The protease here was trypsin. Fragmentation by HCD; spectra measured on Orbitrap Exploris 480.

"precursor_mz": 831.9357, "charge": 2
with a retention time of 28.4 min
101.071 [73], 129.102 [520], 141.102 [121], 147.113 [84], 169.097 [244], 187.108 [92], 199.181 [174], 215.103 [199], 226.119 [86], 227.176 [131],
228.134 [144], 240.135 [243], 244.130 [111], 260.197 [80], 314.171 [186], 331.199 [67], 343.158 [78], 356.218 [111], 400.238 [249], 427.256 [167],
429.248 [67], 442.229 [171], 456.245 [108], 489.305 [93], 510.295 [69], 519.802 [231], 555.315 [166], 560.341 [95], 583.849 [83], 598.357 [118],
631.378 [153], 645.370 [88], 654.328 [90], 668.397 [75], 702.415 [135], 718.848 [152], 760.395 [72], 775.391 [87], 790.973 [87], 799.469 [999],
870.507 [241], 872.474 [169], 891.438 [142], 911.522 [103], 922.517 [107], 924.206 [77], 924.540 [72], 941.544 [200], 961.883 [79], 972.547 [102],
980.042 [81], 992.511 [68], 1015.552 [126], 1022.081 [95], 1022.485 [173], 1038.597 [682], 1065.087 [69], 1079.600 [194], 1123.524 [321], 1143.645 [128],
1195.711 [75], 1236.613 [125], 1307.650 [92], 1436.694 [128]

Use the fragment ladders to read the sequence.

Neutral precursor mass: 1661.857 Da, from m/z 831.9357 at charge 2+.

From the C-terminus, the y series, with water plus one proton (19.018) as its origin:
y 645.370: +626.352 = an open gap
y 760.395: +115.025 = D
y 891.438: +131.043 = M
y 1022.485: +131.047 = M
y 1123.524: +101.039 = T
y 1236.613: +113.089 = L/I
y 1307.650: +71.037 = A
y 1436.694: +129.044 = E
Step from the final y ion to the whole peptide (MH+): 226.17 = a gap consistent with L/I + L/I

From the N-terminus, the b series, with one proton (1.007) as its origin:
b2 227.176: +226.169 = a gap consistent with L/I + L/I
b3 356.218: +129.042 = E
b4 427.256: +71.038 = A

The steps fix [gap 226.169]EALTMMD[gap 626.352], where a mass stands for residues that they leave open. L is written for L/I.

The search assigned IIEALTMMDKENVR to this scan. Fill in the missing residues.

226.169: II, 226.168 by calculation
626.352: KENVR, 626.350 by calculation
Its calculated mass is 1661.848 Da, and the precursor gives 1661.857.

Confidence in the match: confident
Marked peaks: y5 at 645.370; y6 at 760.395; y7 at 891.438; y8 at 1022.485; y9 at 1123.524; y10 at 1236.613; y11 at 1307.650; y11++ at 654.328; y12 at 1436.694; y12++ at 718.848; y13++ at 775.391; b2 at 227.176; b3 at 356.218; b4 at 427.256; a2 at 199.181
Further peaks fit a co-eluting peptide: VDVQLLKDGKVVASKFDTVDKPAAPAAATQLK [z=4] - y1 at 147.113; b2 at 215.103; y2 at 260.197; b3 at 314.171; b4 at 442.229; y4 at 489.305; b5 at 555.315; y5 at 560.341; y6 at 631.378; b6 at 668.397; y7 at 702.415; y8 at 799.469; y9 at 870.507; b8 at 911.522; y10 at 941.544; y11 at 1038.597; b11 at 1195.711